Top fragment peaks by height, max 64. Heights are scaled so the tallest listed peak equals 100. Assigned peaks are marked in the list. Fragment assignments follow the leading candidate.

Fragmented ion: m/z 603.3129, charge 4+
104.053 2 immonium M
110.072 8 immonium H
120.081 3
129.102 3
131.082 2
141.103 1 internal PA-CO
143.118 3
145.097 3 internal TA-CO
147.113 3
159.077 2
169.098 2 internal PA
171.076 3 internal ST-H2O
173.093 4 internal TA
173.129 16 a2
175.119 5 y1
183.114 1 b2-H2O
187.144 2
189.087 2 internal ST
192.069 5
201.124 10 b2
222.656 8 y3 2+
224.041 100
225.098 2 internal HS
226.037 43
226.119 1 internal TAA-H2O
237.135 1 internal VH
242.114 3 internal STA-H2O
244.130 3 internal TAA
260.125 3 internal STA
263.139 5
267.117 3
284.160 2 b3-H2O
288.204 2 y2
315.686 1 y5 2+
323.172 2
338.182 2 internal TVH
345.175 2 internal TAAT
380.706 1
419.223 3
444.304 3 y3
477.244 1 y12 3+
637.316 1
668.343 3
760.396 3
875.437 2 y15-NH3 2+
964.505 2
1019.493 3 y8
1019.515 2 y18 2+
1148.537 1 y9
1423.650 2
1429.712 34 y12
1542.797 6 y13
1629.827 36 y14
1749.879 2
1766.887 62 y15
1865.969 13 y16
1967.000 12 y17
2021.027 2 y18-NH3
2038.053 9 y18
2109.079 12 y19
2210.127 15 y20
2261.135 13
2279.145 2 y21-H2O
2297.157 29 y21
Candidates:
* ISTAATVHSIPALEMEEADRLR - confident
Modifications: none | Chemical formula: C102H172N30O35S | Monoisotopic mass: 2409.2322 Da | Intensity explained: 62% | Cleavages seen: 16 of 21 | Source protein: UPF0699 transmembrane protein YdbS (ydbS, P96615) | Location: 124-145 | Organism: Bacillus subtilis | Neutral mass: 2409.222 Da

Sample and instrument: This one is from Bacillus subtilis subsp. subtilis str. 168. Sample details: strain: 168. The digest was prepared with trypsin. MS instrument: Q Exactive.